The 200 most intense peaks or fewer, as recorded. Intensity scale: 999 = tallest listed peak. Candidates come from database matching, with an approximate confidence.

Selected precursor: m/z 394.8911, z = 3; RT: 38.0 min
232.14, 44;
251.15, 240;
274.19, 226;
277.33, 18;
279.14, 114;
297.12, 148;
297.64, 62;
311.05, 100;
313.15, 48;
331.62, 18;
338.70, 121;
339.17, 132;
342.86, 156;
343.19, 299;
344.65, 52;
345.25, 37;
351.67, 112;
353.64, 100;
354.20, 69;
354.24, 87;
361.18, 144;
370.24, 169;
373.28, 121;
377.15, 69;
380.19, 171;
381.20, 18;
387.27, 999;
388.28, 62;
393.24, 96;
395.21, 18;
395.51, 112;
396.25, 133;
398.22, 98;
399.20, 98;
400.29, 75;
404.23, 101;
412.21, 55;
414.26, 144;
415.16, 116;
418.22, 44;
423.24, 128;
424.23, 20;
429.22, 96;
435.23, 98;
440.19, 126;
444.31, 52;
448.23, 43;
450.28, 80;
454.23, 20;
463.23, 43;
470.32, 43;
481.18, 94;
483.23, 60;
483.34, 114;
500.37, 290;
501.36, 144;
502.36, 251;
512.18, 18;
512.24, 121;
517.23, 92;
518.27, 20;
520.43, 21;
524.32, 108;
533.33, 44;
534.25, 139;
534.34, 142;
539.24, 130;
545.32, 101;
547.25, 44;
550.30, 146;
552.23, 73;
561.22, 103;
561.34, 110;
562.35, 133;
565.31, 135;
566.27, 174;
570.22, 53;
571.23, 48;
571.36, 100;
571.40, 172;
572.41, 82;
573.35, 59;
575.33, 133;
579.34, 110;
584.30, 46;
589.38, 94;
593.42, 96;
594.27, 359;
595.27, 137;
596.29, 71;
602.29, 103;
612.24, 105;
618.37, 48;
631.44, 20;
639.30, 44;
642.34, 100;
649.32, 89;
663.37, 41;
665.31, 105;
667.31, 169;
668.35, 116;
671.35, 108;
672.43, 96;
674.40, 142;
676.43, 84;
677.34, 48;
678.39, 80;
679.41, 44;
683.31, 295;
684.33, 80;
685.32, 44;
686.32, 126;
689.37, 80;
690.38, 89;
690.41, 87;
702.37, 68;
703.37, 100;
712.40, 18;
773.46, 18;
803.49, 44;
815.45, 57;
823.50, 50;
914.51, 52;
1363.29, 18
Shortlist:
1. IHEMTALLVR (confident)
Formula: C52H91N15O14S
Calculated monoisotopic mass: 1181.6591 Da
Error: -6.4 ppm
Matched intensity: 27%
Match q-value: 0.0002
Precursor neutral mass: 1181.651 Da
Residues the ladder does not order: I1-H2, V9-R10
Ions assigned: y(3) 387.27; b(5)-H2O 594.27; b(6) 683.31; y(4) 500.37; b(2) 251.15; y(2) 274.19; y(5) 571.40; b(3) 380.19; y(3)-NH3 370.24; b(5)-H2O 13C 595.27; b(6)-H2O 665.31; y(7)-H2O++ 393.24; y(6) 672.43; b(5)-H2O++ 297.64; y(8)-H2O 914.51; y(7) 803.49

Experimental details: The sample under study is from Phocaeicola dorei CL02T00C15. Sample details: strain: CL02T00C15; medium: SAB+ broth. Proteins were cut into peptides with trypsin. Run on timsTOF Pro.